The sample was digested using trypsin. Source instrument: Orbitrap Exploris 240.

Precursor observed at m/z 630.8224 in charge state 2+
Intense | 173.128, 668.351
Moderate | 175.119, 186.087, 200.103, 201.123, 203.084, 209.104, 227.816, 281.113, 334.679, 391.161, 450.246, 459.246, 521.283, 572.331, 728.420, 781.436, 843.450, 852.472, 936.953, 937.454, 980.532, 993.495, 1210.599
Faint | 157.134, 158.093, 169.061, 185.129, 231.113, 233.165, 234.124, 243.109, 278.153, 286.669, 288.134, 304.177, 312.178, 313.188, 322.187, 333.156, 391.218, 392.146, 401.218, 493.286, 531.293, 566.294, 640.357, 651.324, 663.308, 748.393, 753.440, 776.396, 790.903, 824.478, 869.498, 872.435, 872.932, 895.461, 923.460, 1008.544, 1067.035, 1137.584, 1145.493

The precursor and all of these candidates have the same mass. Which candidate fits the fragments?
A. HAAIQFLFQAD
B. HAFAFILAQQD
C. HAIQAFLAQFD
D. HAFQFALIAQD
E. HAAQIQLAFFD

The peptide is HAIQAFLAQFD (C). Matched b and y ions stand at 6 for A, 1 for B, 11 for C, 1 for D and 4 for E.

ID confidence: 0.99
Interpreted peaks: 668.351 b6, 521.283 b5, 781.436 b7, 281.113 y2, 852.472 b8, 334.679 b6++, 980.532 b9, 391.161 y3-H2O, 450.246 b4, 209.104 b2, 391.218 b7++, 640.357 a6, 322.187 b3, 753.440 a7, 313.188 int AIQ, 392.146 y3-NH3, 304.177 b3-H2O, 824.478 a8, 493.286 a5, 651.324 b6-NH3